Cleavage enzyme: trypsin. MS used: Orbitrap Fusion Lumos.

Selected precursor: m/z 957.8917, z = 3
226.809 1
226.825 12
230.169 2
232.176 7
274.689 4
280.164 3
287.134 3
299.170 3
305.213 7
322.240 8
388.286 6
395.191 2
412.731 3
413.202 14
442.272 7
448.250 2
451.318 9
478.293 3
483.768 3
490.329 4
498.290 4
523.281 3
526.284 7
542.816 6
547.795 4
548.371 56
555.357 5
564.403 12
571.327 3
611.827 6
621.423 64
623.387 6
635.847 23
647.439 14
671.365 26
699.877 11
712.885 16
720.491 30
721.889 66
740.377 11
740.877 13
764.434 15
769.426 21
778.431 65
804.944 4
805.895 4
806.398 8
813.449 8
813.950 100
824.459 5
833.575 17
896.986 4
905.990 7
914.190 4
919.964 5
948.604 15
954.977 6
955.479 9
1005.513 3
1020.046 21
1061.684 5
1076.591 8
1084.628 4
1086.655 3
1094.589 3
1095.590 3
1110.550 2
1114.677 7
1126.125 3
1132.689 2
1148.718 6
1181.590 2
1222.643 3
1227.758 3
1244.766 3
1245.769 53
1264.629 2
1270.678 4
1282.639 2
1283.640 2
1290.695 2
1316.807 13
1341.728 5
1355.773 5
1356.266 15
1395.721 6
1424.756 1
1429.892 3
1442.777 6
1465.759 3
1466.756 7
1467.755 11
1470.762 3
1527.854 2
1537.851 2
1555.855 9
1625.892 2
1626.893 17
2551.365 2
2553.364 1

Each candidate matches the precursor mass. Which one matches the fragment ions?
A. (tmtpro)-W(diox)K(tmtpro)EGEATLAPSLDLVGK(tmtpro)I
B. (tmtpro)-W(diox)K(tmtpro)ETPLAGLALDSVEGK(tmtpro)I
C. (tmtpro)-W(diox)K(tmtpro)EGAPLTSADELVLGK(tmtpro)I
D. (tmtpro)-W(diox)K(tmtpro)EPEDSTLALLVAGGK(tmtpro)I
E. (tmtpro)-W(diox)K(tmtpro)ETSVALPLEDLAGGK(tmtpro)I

The answer is A, (tmtpro)-W(diox)K(tmtpro)EGEATLAPSLDLVGK(tmtpro)I. Series b and y, matched ions: 30 for A, 7 for B, 10 for C, 7 for D and 7 for E.

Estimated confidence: strong
Fragment matches: 305.213 cleaved tag, 413.202 int(PSLD), 478.293 b2++, 490.329 int(GK(tmtpro)), 523.281 b1, 526.284 int(PSLDL), 542.816 b3++, 564.403 y2, 571.327 b4++, 621.423 y3, 623.387 y9++, 635.847 b5++, 671.365 b6++, 712.885 b7-H2O++, 720.491 y4, 721.889 b7++, 769.426 b8-H2O++, 778.431 b8++, 804.944 b9-H2O++, 813.950 b9++, 833.575 y5, 896.986 b11-H2O++, 905.990 b11++, 948.604 y6, 1020.046 b13++, 1061.684 y7, 1076.591 b14++, 1084.628 b3, 1126.125 b15++, 1148.718 y8, 1227.758 y9-H2O, 1245.769 y9, 1270.678 b5, 1316.807 y10, 1341.728 b6, 1424.756 b7-H2O, 1429.892 y11, 1442.777 b7, 1527.854 a8, 1537.851 b8-H2O, 1555.855 b8, 1626.893 b9